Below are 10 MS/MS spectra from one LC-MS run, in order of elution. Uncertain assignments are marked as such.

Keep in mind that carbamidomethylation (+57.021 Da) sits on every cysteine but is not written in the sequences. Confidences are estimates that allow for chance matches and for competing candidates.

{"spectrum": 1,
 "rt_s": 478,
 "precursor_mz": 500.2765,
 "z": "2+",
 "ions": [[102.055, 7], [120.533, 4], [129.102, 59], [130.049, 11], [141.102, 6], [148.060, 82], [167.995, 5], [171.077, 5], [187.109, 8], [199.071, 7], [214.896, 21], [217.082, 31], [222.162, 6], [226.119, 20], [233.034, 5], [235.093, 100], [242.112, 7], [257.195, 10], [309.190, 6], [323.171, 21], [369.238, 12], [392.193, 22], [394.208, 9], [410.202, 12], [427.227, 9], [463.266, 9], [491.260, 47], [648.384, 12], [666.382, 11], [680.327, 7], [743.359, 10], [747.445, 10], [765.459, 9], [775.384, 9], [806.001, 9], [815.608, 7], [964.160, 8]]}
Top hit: KKPAGPSVSE
ID confidence: 0.80
Close rivals: -
Precursor neutral mass: 998.538 Da
Assigned peaks:
102.055 → imm. E
130.049 → y1-H2O+
148.060 → y1+
187.109 → int. SV
217.082 → y2-H2O+
226.119 → int. PAG
235.093 → y2+
242.112 → int. GPS
257.195 → b2+
323.171 → int. PAGP
410.202 → int. PAGPS
427.227 → y9-H2O++
648.384 → b7-H2O+
666.382 → b7+
743.359 → y8+
747.445 → b8-H2O+
765.459 → b8+

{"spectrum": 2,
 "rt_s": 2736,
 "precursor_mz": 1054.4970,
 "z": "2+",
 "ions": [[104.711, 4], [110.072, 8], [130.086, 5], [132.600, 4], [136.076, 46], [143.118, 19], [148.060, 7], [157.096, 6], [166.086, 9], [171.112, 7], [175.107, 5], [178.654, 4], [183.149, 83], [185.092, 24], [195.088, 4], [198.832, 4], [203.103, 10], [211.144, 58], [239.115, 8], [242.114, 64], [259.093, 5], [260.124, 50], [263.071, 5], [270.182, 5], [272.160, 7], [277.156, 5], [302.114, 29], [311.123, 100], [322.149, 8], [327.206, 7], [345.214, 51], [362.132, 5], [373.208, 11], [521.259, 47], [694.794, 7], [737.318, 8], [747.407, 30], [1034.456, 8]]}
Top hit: TTGIVM[+15.9949]DSGDGVTHTVPIYE
ID confidence: 0.90
Close rivals: -
Modified residues: oxidation on M6
Elemental formula: C90H142N22O34S
Matched intensity: 82%
Precursor neutral mass: 2106.979 Da
Assigned peaks:
110.072 → imm. H
136.076 → imm. Y
143.118 → int. GI-CO
148.060 → y1+
157.096 → int. GV
171.112 → int. GI
175.107 → a2+
183.149 → int. PI-CO
185.092 → b2-H2O+
203.103 → b2+
211.144 → int. PI
239.115 → int. TH
242.114 → b3-H2O+
260.124 → b3+
263.071 → int. M[+15.9949]D
270.182 → int. GIV
272.160 → int. TGI
277.156 → int. IY
311.123 → y2+
345.214 → a4+
373.208 → b4+
521.259 → y4+

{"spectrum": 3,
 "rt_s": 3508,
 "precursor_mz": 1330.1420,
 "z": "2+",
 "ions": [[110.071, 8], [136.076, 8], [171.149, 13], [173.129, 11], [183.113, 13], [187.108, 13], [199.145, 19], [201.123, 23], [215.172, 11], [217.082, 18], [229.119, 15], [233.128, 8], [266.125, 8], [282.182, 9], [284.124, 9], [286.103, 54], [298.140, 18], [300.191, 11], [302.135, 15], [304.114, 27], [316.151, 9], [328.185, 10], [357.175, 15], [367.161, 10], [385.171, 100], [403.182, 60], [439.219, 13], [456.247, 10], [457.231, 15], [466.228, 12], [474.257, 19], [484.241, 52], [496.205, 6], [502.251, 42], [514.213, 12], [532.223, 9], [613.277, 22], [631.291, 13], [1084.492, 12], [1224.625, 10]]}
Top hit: VSDTVVEPYNATLSVHQLVENTDE
ID confidence: 0.60
Close rivals: -
Precursor neutral mass: 2658.269 Da
Assigned peaks:
110.071 → imm. H
136.076 → imm. Y
171.149 → int. VV-CO
173.129 → int. TV-CO
183.113 → int. TV-H2O
187.108 → b2+
199.145 → int. VV
201.123 → int. TV
217.082 → int. DT
229.119 → int. VE
266.125 → int. HQ
282.182 → int. TVV-H2O
284.124 → b3-H2O+
286.103 → int. SDT-H2O
298.140 → int. DTV-H2O
300.191 → int. TVV
302.135 → b3+
304.114 → int. SDT
316.151 → int. DTV
328.185 → int. VVE
385.171 → b4-H2O+
403.182 → b4+
456.247 → int. LVEN
474.257 → a5+
484.241 → b5-H2O+
502.251 → b5+
1084.492 → y9+

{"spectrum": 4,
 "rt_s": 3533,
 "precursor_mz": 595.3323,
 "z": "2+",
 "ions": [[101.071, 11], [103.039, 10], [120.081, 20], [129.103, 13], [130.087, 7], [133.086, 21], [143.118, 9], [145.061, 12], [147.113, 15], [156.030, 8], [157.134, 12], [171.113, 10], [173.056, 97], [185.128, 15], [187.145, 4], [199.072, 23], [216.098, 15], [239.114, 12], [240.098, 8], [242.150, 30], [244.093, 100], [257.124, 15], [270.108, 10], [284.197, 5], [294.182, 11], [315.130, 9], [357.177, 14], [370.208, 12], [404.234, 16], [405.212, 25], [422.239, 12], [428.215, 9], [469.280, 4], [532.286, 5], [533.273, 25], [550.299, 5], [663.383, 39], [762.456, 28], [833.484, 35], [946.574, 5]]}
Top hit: DGALAVLQQFK
ID confidence: 0.99
Close rivals: -
Modified residues: none
Elemental formula: C54H88N14O16
Matched intensity: 83%
Precursor neutral mass: 1188.650 Da
Assigned peaks:
101.071 → imm. Q
120.081 → imm. F
129.103 → y1-H2O+
130.087 → y1-NH3+
143.118 → int. AV-CO
145.061 → a2+
147.113 → y1+
157.134 → int. AL-CO
171.113 → int. AV
173.056 → b2+
185.128 → int. AL
216.098 → a3+
242.150 → int. LQ
244.093 → b3+
257.124 → int. QQ
284.197 → int. LAV
294.182 → y2+
357.177 → b4+
370.208 → int. LQQ
405.212 → y3-NH3+
422.239 → y3+
428.215 → b5+
469.280 → int. VLQQ
532.286 → y4-H2O+
533.273 → y4-NH3+
550.299 → y4+
663.383 → y5+
762.456 → y6+
833.484 → y7+
946.574 → y8+

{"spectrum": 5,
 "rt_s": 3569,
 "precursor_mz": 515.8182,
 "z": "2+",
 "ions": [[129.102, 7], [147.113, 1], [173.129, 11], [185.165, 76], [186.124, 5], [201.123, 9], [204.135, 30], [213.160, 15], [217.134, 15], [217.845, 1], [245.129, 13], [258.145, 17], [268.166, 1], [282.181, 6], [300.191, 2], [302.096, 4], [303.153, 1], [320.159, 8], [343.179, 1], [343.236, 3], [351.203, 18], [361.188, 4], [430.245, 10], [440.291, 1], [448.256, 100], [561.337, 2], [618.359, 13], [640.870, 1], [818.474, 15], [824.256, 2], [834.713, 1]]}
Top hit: VISLGLPFGK
ID confidence: 0.99
Close rivals: -
Modified residues: none
Elemental formula: C50H83N11O12
Matched intensity: 93%
Precursor neutral mass: 1029.622 Da
Assigned peaks:
129.102 → y1-H2O+
147.113 → y1+
173.129 → int. IS-CO
185.165 → a2+
186.124 → y2-H2O+
201.123 → int. IS
204.135 → y2+
213.160 → b2+
217.134 → int. PF-CO
245.129 → int. PF
258.145 → int. SLG
268.166 → int. GLP
282.181 → b3-H2O+
300.191 → b3+
351.203 → y3+
430.245 → y4-H2O+
448.256 → y4+
561.337 → y5+
618.359 → y6+
818.474 → y8+

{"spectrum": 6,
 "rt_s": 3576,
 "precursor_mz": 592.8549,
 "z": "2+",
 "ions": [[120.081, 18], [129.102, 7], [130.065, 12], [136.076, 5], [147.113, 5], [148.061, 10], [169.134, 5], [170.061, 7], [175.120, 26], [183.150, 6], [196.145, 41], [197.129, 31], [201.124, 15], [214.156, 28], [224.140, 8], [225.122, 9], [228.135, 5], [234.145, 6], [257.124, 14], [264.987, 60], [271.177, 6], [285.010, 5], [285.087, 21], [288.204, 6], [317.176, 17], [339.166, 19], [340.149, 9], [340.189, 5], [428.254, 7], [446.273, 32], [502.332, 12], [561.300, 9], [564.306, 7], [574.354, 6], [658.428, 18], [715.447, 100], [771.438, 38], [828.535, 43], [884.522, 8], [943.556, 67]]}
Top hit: QIDIGGVTLLR
ID confidence: 0.99
Close rivals: -
Modified residues: none
Elemental formula: C52H93N15O16
Matched intensity: 49%
Precursor neutral mass: 1183.695 Da
Assigned peaks:
175.120 → y1+
201.124 → int. VT
214.156 → a2+
224.140 → b2-H2O+
225.122 → b2-NH3+
228.135 → int. IGG
271.177 → y2-NH3+
288.204 → y2+
339.166 → b3-H2O+
340.149 → b3-NH3+
502.332 → y4+
658.428 → y6+
715.447 → y7+
828.535 → y8+
943.556 → y9+

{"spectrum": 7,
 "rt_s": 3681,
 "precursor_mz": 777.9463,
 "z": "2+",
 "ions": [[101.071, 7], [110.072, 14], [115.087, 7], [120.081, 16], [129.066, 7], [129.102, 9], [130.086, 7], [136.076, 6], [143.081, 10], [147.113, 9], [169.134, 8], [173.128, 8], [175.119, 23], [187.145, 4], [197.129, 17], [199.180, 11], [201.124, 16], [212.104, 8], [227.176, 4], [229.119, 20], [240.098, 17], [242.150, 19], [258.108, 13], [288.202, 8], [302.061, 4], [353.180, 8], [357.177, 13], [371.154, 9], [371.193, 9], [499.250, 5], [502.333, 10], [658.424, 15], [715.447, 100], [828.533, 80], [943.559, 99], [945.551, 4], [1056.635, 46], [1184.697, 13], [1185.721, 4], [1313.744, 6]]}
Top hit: AAVEQIDIGGVTLLR
ID confidence: 0.99
Close rivals: -
Modified residues: none
Elemental formula: C68H119N19O22
Matched intensity: 82%
Precursor neutral mass: 1553.878 Da
Assigned peaks:
101.071 → imm. Q
115.087 → a2+
143.081 → b2+
173.128 → int. VT-CO
175.119 → y1+
199.180 → int. LL-CO
201.124 → int. VT
227.176 → int. LL
229.119 → int. VE
240.098 → int. EQ-H2O
242.150 → b3+
258.108 → int. EQ
288.202 → y2+
353.180 → b4-H2O+
357.177 → int. VEQ
371.193 → b4+
499.250 → b5+
502.333 → y4+
658.424 → y6+
715.447 → y7+
828.533 → y8+
943.559 → y9+
1056.635 → y10+
1184.697 → y11+
1313.744 → y12+

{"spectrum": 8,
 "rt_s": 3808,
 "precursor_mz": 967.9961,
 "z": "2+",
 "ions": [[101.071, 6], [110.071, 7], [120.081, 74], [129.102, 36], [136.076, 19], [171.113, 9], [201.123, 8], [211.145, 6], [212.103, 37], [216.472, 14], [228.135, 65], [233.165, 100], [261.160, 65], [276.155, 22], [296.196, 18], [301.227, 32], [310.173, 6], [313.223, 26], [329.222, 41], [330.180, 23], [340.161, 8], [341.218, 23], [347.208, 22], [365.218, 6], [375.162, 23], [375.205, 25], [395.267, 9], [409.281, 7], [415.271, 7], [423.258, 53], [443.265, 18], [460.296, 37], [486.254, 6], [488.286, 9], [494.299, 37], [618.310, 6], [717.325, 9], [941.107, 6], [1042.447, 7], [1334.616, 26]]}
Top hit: LFIGGLPNYLNDDQVKE
ID confidence: 0.80
Close rivals: -
Precursor neutral mass: 1933.978 Da
Assigned peaks:
101.071 → imm. Q
120.081 → imm. F
136.076 → imm. Y
228.135 → int. IGG
233.165 → a2+
261.160 → b2+
276.155 → y2+
341.218 → int. IGGL
375.205 → int. FIGG
486.254 → y4-NH3+
488.286 → b5+
618.310 → y5+
717.325 → int. PNYLND
1334.616 → y11+

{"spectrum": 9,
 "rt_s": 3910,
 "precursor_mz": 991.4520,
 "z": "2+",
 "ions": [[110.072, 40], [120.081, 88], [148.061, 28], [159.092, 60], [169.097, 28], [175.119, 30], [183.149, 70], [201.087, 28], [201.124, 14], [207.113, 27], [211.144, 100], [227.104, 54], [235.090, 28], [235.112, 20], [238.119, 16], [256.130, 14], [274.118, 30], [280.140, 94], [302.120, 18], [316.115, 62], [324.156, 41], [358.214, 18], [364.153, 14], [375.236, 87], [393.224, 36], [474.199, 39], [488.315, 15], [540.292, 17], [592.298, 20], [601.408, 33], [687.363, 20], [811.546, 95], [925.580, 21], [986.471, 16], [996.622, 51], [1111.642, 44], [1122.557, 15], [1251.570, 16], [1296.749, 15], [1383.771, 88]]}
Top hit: AAHIFFTDTCPEPLFSE
ID confidence: 0.90
Close rivals: -
Modified residues: only the fixed ones
Elemental formula: C91H128N20O28S
Matched intensity: 30%
Precursor neutral mass: 1980.889 Da
Assigned peaks:
110.072 → imm. H
120.081 → imm. F
148.061 → y1+
235.090 → y2+
280.140 → b3+
324.156 → int. PEP
358.214 → int. PLF
364.153 → y3-H2O+
393.224 → b4+
540.292 → b5+
592.298 → y5+
687.363 → b6+
986.471 → b9-H2O+

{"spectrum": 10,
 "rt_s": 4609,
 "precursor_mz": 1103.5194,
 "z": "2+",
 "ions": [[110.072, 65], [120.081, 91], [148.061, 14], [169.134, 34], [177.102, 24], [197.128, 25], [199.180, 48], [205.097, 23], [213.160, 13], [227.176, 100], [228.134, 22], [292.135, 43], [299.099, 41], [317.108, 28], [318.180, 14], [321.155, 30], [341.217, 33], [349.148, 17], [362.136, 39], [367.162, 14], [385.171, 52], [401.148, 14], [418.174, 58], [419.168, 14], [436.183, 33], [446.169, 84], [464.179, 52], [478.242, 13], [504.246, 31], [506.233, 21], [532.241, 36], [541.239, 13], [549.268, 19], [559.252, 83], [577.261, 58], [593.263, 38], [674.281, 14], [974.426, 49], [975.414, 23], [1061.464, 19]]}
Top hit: DGSGFLINLIDSPGHVDFSSE
ID confidence: 0.90
Close rivals: -
Modified residues: none
Elemental formula: C97H144N24O35
Matched intensity: 64%
Precursor neutral mass: 2205.024 Da
Assigned peaks:
110.072 → imm. H
120.081 → imm. F
148.061 → y1+
177.102 → int. GF-CO
199.180 → int. LI-CO
205.097 → int. GF
227.176 → int. LI
228.134 → int. IN
299.099 → b4-H2O+
317.108 → b4+
318.180 → int. GFL
341.217 → int. LIN
436.183 → a5+
446.169 → b5-H2O+
464.179 → b5+
506.233 → int. PGHVD
549.268 → a6+
559.252 → b6-H2O+
577.261 → b6+
974.426 → y9+
1061.464 → y10+

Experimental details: The sample originates from Mus musculus. For digestion, trypsin was used. Source instrument: Q Exactive HF.